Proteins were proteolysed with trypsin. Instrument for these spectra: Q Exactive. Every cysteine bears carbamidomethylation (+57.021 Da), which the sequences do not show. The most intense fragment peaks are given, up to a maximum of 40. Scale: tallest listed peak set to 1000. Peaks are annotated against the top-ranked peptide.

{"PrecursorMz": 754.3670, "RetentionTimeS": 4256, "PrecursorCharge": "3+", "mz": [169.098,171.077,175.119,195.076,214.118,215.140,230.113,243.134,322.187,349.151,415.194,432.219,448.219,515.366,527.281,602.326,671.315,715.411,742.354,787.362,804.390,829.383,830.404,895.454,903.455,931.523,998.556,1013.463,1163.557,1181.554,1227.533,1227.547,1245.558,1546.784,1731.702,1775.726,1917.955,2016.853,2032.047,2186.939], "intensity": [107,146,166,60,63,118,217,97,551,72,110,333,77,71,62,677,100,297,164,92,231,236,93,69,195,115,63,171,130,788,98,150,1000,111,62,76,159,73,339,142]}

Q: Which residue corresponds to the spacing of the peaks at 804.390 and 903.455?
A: gap=99.065; residue=valine (V); residue mass=99.068

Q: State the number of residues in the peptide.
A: 21 amino acid residues.

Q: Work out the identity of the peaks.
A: y1 +R (175.119), y2 +F (322.187), y5 +SFD (671.315), y6 +A (742.354), y7 +S (829.383), y7++ (415.194), y11 (1245.558), b2 +LE (243.134), b6 (527.281), b8 +YN (804.390), b9 +V (903.455), y9-CH4SO (1013.463), y11-CH4SO (1181.554), y11-H2O (1227.547), b8-NH3 (787.362), a2 (215.140), internal PA (169.098), internal NV (214.118), internal AYN (349.151), internal VAYN (448.219)

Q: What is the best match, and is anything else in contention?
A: LEGGVAYNVIPATM[Oxidation]SASFDFR [near certain, 99%]

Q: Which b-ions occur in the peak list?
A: b2, b6, b8 and b9.

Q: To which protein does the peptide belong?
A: Aminoacylase-1 (ACY1, Q03154), residues 256 to 276.